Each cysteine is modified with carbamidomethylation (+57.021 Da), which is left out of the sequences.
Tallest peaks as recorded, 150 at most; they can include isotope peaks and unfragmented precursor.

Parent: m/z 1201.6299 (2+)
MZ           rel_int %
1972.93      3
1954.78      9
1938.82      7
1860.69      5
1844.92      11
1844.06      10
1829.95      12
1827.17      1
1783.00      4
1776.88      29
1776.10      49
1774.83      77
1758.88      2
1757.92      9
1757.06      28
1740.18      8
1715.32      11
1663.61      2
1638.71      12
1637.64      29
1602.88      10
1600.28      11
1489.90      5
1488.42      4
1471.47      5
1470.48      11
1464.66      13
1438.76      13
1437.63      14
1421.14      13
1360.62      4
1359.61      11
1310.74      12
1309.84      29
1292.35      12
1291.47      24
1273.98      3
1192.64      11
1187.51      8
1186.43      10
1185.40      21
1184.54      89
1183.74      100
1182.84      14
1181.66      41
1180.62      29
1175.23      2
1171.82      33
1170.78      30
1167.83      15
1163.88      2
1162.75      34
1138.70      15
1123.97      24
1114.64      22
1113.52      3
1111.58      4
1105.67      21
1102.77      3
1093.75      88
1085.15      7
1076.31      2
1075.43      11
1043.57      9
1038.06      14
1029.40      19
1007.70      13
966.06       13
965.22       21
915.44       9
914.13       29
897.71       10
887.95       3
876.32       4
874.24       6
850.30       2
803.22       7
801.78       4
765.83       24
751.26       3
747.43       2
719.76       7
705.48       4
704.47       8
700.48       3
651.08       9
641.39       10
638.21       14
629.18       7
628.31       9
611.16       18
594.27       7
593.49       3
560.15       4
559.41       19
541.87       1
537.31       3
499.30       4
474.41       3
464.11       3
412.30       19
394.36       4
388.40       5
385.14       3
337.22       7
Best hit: AKQQGDHSLKEHELLEQQKR
ID confidence: 0.99
Modifications: none; Calculated monoisotopic mass: 2401.2462 Da; Precursor error: -0.4 ppm; Matched intensity: 32%; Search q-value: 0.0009; From protein: Splicing factor 3B subunit 2 (SF3B2, Q13435); Protein positions: 164-183; Neutral mass: 2401.245 Da; Order not shown by the fragments: A1-Q3, Q4-D6, S8-L9, E13-E16, Q17-K19
Interpreted peaks:
559.41 → y4
1043.57 → y8
1180.62 → y9
1309.84 → y10
1437.63 → y11
1637.64 → y13
1774.83 → y14
887.95 → y14^2
1038.06 → y17^2
628.31 → b6
1093.75 → b10
1359.61 → b12
1844.06 → b16
1114.64 → b19^2
611.16 → b6-17
747.43 → b7-18
1075.43 → b10-18
965.22 → b9 or y16-18^2
1192.64 → p-18^2
1076.31 → b10-18 13C
1310.74 → y10 13C
1360.62 → b12 13C
1438.76 → y11 13C
1638.71 → y13 13C
1844.92 → b16 13C

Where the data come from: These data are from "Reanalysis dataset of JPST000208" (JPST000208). The sample was taken from Homo sapiens. Sample conditions: material: cultured cells; health: colorectal cancer; mixed cell lines: SW480 (non-metastatic) and SW620 (metastatic). Protease for the digest: trypsin. Instrument | LTQ Orbitrap Velos. Fragment tolerance: 0.5 m/z.